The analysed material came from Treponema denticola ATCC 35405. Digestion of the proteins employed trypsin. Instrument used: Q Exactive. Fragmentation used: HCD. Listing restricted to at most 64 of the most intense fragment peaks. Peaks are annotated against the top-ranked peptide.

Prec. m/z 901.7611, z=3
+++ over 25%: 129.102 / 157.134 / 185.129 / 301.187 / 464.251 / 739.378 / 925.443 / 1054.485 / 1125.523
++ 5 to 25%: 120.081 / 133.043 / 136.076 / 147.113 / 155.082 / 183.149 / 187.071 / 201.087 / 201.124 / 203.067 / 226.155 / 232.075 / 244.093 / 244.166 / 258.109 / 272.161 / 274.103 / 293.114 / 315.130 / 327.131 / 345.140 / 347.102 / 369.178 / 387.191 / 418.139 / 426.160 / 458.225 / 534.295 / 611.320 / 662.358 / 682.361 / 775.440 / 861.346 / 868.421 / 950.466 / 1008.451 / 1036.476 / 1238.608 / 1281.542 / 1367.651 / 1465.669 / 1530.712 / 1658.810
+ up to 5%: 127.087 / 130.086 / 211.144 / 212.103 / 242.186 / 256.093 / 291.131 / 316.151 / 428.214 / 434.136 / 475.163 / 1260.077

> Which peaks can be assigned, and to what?
157.134,a2
301.187,y3
129.102,y1-H2O
185.129,b2
925.443,y9
1125.523,y11
464.251,y4
739.378,y7
1054.485,y10
244.166,y2
611.320,y5
136.076,imm(Y)
1530.712,y14
347.102,int DAC(cam)
1238.608,y12
274.103,int SDA
1367.651,y13
232.075,int AC(cam)
203.067,int SD
120.081,imm(F)
133.043,imm(C(cam))
244.093,int DAG
226.155,y2-H2O
187.071,int DA
293.114,int YE
147.113,y1
418.139,int DAC(cam)A
682.361,y6
868.421,y8
1658.810,y15
258.109,int ADA
315.130,int ADAG
387.191,b4
272.161,b3
369.178,b4-H2O
1036.476,y10-H2O
155.082,int GP
458.225,b5
201.124,int LS
201.087,int AE
534.295,int LKYE
1465.669,b14
256.093,int SDA-H2O
1260.077,y24^2+
434.136,int SDAC(cam)
242.186,int LK
316.151,int LSD
127.087,int GP-CO
130.086,y1-NH3

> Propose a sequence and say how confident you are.
ALSDAC(cam)ADAGLKYEIAEGEGAFYGPK
Confidence: 0.99
Other candidates: n/a

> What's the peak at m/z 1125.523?
m/z 1125.523 is assigned as y11, that is, the last 11 residues (AEGEGAFYGPK), charge 1+.

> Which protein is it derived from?
Threonine--tRNA ligase (thrS, Q73NR2), residues 384 to 409.